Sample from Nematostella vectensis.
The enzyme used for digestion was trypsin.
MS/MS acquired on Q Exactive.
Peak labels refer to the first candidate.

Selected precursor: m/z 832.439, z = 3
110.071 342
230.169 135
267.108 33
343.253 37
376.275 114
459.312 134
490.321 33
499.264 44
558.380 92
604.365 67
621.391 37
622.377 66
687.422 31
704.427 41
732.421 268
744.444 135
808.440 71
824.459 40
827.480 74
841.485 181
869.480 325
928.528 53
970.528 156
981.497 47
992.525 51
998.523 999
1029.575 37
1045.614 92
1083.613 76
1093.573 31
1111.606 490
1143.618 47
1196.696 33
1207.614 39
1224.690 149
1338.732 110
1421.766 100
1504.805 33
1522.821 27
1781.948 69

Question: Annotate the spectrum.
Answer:
- y1+, 376.28
- y3+, 622.38
- y5+, 808.44
- b1+, 343.25
- b2+, 490.32
- b3+, 604.37
- b4+, 732.42
- b5+, 869.48
- b6+, 998.52
- b7+, 1111.61
- b8+, 1224.69
- b9+, 1338.73
- y2-CH4SO+, 459.31
- y3-CH4SO+, 558.38
- y4-CH4SO+, 687.42
- y5-CH4SO+, 744.44
- y7-CH4SO+, 992.53
- y8-CH4SO+, 1093.57
- y9-CH4SO+, 1207.61
- b6-NH3+, 981.50
- b10-H2O+, 1421.77
- b11-H2O+, 1522.82
- a4+, 704.43
- a5+, 841.49
- a6+, 970.53
- a7+, 1083.61
- a8+, 1196.70
- int(HE), 267.11
- imm H, 110.07
- cleaved tag, 230.17

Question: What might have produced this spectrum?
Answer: (+229.16)-LFNQHELLNTTM(+15.99)GEVM(+15.99)K(+229.16) (99%)